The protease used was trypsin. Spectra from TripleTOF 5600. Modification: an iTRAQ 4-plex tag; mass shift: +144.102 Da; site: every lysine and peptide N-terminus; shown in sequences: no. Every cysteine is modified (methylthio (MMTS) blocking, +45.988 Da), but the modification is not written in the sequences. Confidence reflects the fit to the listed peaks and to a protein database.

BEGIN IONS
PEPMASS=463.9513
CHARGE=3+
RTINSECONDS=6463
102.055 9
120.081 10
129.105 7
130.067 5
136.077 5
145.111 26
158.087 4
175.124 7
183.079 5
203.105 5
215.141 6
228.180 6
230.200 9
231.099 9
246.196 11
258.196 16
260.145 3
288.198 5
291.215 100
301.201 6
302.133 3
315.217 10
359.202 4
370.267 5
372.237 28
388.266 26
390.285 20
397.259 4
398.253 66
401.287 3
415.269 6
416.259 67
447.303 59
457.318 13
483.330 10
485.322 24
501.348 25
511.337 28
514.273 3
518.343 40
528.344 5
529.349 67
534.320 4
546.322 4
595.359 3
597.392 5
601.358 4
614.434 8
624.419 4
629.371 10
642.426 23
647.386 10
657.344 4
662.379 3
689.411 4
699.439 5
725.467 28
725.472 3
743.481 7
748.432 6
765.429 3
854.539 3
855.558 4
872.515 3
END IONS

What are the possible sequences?
LGTLLTEAGVK (confident, 99%)

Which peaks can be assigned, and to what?
102.06 (imm E), 145.11 (cleaved tag), 203.11 (int TE-CO), 215.14 (int TL), 230.20 (a1), 231.10 (int TE), 258.20 (b1), 291.22 (y1), 302.13 (int TEA), 315.22 (b2), 388.27 (a3), 390.29 (y2), 398.25 (b3-H2O), 416.26 (b3), 447.30 (y3), 511.34 (b4-H2O), 518.34 (y4), 529.35 (b4), 614.43 (a5), 624.42 (b5-H2O), 629.37 (y5-H2O), 642.43 (b5), 647.39 (y5), 725.47 (b6-H2O), 743.48 (b6), 748.43 (y6), 872.52 (b7)

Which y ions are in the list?
y1, y2, y3, y4, y5 and y6.

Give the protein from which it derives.
D-glycero-beta-D-manno-heptose-7-phosphate kinase (rfaE1, A0A2W1KRB0), residues 89 to 99.

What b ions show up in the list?
b1, b2, b3, b4, b5, b6 and b7.